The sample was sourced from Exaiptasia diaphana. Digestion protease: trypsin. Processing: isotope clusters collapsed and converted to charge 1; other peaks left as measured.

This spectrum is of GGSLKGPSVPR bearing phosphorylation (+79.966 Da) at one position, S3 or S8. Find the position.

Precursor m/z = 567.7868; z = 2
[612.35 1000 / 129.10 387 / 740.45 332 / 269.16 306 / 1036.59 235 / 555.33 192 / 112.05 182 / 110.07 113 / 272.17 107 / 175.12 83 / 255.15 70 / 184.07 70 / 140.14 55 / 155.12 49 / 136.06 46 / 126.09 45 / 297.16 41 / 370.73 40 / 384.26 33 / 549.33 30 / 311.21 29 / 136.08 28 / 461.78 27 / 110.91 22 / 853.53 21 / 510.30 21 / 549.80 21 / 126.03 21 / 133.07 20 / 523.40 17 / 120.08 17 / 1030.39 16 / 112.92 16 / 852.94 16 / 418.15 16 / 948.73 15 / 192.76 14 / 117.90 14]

Ion evidence (y5 at 555.33, y6 at 612.35 and y7 at 740.45) fits S3, not S8. Site: S3. Peptide: GGS(+79.97)LKGPSVPR.

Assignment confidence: 99%
Fragment annotation:
175.12,y1
184.07,b3-H3PO4
255.15,y2-NH3
269.16,y5-H2O++
272.17,y2
297.16,b4-H3PO4
370.73,y7++
461.78,y9-H3PO4++
555.33,y5
612.35,y6
740.45,y7
853.53,y8